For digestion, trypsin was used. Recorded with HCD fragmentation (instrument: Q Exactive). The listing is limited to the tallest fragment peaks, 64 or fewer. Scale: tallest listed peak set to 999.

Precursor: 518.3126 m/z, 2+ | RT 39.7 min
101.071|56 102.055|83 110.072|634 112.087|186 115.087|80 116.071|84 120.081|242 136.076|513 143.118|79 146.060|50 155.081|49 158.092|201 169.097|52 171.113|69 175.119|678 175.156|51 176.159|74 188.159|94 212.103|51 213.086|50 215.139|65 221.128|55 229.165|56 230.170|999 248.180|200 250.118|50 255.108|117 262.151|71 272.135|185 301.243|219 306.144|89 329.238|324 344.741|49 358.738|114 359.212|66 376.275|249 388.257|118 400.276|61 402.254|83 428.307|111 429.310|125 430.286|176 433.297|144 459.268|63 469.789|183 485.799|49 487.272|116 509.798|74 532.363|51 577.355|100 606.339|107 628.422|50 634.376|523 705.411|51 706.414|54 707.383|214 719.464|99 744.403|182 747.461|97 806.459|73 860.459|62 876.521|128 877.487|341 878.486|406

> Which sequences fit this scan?
  (tmt)-VTFGLNR, probability 0.99

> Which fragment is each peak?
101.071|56[n/a] 102.055|83[n/a] 110.072|634[n/a] 112.087|186[imm R-NH3] 115.087|80[n/a] 116.071|84[n/a] 120.081|242[imm F] 136.076|513[n/a] 143.118|79[n/a] 146.060|50[n/a] 155.081|49[n/a] 158.092|201[y(1)-NH3+] 169.097|52[n/a] 171.113|69[n/a] 175.119|678[y(1)+] 175.156|51[n/a] 176.159|74[n/a] 188.159|94[n/a] 212.103|51[n/a] 213.086|50[n/a] 215.139|65[n/a] 221.128|55[n/a] 229.165|56[n/a] 230.170|999[tag ion] 248.180|200[n/a] 250.118|50[n/a] 255.108|117[n/a] 262.151|71[n/a] 272.135|185[y(2)-NH3+] 301.243|219[a(1)+] 306.144|89[internal TFG] 329.238|324[b(1)+] 344.741|49[n/a] 358.738|114[n/a] 359.212|66[n/a] 376.275|249[n/a] 388.257|118[n/a] 400.276|61[n/a] 402.254|83[n/a] 428.307|111[n/a] 429.310|125[n/a] 430.286|176[b(2)+] 433.297|144[n/a] 459.268|63[y(4)+] 469.789|183[n/a] 485.799|49[n/a] 487.272|116[n/a] 509.798|74[prec-NH3++] 532.363|51[n/a] 577.355|100[b(3)+] 606.339|107[y(5)+] 628.422|50[n/a] 634.376|523[b(4)+] 705.411|51[n/a] 706.414|54[n/a] 707.383|214[y(6)+] 719.464|99[a(5)+] 744.403|182[n/a] 747.461|97[b(5)+] 806.459|73[n/a] 860.459|62[n/a] 876.521|128[n/a] 877.487|341[n/a] 878.486|406[n/a]